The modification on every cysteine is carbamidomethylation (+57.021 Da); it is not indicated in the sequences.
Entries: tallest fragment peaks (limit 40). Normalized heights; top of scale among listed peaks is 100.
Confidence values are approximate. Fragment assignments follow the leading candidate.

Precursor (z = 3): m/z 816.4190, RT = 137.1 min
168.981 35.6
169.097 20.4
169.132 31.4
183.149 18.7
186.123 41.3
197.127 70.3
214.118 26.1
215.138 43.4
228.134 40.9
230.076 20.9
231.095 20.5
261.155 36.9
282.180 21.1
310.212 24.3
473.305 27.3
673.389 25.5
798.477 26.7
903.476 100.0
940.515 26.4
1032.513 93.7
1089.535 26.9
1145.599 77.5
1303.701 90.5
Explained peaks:
261.155: y2
473.305: y4
673.389: y6
903.476: y8
1032.513: y9
1145.599: y10
215.138: b2
1089.535: b10
197.127: b2-H2O
186.123: internal NV-CO
214.118: internal NV
228.134: internal LN
231.095: internal TE
Best candidate: LTQTSSTEQLNVLETEAEVLNK 0.90
Mods: none
Formula: C103H175N27O41
Precursor mass error: -3.6 ppm
Matched intensity: 67%
Cleavages seen: 8 of 21
Taxon: Macaca mulatta
Precursor neutral mass: 2446.235 Da

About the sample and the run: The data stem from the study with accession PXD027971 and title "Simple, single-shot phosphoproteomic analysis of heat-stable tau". The study's record names Macaca mulatta and Rattus norvegicus. Experimental condition: material: dorsolateral prefrontal cortex; time: 7 years of age; age group: young; extract: heat-stable fraction, total lysate (unenriched). Proteins were digested with trypsin. Which instrument? Q Exactive.